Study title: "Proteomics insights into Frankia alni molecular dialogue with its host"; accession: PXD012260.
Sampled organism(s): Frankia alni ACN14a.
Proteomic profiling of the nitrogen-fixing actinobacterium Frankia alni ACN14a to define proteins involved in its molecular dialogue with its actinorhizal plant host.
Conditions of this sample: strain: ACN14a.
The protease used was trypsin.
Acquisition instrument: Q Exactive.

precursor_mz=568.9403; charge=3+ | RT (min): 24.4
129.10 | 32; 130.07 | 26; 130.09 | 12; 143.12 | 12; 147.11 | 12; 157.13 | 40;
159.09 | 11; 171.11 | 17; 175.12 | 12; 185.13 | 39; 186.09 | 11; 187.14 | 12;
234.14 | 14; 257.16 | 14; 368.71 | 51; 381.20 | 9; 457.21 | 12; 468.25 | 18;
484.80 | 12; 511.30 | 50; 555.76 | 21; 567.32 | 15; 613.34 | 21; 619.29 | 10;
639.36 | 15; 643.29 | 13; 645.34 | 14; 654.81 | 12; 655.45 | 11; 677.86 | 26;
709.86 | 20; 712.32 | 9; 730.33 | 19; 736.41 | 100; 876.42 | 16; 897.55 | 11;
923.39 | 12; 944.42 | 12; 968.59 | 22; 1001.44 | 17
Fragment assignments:
y1-H2O: 129.10
y1-NH3: 130.09
y1: 147.11
W immonium: 159.09
y2: 234.14
y7²⁺: 381.20
b4: 457.21
y4: 468.25
y5: 567.32
b11²⁺: 619.29
b5: 643.29
b12²⁺: 654.81
b6-H2O: 712.32
b6: 730.33
y8: 876.42
b8: 944.42
b9: 1001.44
Best hit: GRENWSVDGHVAYSK (99%)
Modified residues: none; Elemental formula: C74H109N23O24; Share of listed intensity explained: 30%; Backbone bonds with an ion: 11 of 14; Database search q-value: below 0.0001; Organism: Frankia alni; Precursor neutral mass: 1703.799 Da; Order taken from the database: G1-N4